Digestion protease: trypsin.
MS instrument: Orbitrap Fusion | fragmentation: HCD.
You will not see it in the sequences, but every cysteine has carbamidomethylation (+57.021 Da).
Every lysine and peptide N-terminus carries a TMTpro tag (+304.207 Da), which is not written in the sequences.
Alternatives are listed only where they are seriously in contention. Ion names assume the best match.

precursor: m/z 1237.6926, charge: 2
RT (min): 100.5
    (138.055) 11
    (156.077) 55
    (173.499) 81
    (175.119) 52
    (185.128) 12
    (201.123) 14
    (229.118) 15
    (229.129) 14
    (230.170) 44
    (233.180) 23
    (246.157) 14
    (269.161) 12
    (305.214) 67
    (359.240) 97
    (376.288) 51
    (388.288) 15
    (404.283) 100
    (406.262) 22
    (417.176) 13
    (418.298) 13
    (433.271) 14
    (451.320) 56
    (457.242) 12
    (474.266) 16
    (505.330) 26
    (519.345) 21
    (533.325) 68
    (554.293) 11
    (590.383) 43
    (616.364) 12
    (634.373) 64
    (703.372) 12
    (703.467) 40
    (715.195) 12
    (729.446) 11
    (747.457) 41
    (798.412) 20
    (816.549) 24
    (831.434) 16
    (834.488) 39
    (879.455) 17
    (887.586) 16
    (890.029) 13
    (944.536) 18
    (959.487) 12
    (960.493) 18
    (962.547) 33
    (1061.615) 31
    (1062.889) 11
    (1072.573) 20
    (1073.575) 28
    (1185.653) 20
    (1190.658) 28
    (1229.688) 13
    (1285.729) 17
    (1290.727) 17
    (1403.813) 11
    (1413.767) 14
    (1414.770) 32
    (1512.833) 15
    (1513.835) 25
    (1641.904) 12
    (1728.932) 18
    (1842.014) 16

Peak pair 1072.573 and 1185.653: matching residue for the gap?
The residue mass of leucine or isoleucine (L/I) is 113.084, which matches the gap of 113.080.

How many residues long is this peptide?
Residues: 20.

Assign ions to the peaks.
175.12 (y1 +R), 246.16 (y2 +A), 359.24 (y3 +I), 474.27 (y4 +D), 703.37 (y7 +SAA), 831.43 (y8 +Q), 959.49 (y9 +Q), 1072.57 (y10 +L), 1185.65 (y11 +I), 1413.77 (y13 +EV), 1512.83 (y14 +V), 404.28 (b1 +V), 533.33 (b2 +E), 634.37 (b3 +T), 747.46 (b4 +L), 834.49 (b5 +S), 962.55 (b6 +Q), 1061.62 (b7 +V), 1190.66 (b8 +E), 229.13 (y2-NH3), 457.24 (y4-NH3), 616.36 (b3-H2O), 729.45 (b4-H2O), 944.54 (b6-H2O), 1842.01 (b14-NH3), 376.29 (a1), 505.33 (a2), 185.13 (int(IA)), 201.12 (int(LS)), 229.12 (int(VE)), 305.21 (whole tag), 1513.84 (y14 isotope)

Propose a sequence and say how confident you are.
VETLSQVEVILQQSAADIAR
Estimated confidence: 99%

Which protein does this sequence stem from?
Laminin subunit beta-1 (Lamb1, A0A8I5ZQ25), residues 1599 to 1618.

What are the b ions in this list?
b1, b2, b3, b4, b5, b6, b7 and b8.

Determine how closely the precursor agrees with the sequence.
Since the calculated m/z is 1237.6929, the error works out to -0.2 ppm.

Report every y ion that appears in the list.
y1, y2, y3, y4, y7, y8, y9, y10, y11, y13 and y14.